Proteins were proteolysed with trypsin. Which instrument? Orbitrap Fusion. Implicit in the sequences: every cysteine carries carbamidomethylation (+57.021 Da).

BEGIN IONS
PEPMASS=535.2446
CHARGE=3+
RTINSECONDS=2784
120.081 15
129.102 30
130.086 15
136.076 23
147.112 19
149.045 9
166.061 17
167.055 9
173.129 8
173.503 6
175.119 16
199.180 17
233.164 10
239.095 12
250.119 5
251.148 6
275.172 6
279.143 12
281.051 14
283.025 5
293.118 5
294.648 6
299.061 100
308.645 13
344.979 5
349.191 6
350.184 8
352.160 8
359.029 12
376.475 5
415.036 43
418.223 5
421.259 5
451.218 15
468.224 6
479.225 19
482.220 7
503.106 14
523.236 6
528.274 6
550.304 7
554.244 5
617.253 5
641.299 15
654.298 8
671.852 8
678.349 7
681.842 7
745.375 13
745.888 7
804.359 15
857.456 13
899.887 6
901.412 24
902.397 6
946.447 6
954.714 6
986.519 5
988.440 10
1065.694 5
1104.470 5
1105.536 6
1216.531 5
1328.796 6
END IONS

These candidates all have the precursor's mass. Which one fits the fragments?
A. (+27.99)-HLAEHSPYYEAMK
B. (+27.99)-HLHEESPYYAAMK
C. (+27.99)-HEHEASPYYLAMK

It's A: (+27.99)-HLAEHSPYYEAMK.

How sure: 0.90
Matched peaks:
ion	m/z
y1-H2O	129.102
y1-NH3	130.086
imm. Y	136.076
y1	147.112
b1	166.061
a2	251.148
b2	279.143
b5 2+	308.645
y3	349.191
b3	350.184
b6 2+	352.160
b4	479.225
b8 2+	482.220
y9-H2O 2+	554.244
y5	641.299
y11-H2O 2+	654.298
y6	804.359
y7	901.412
y8	988.440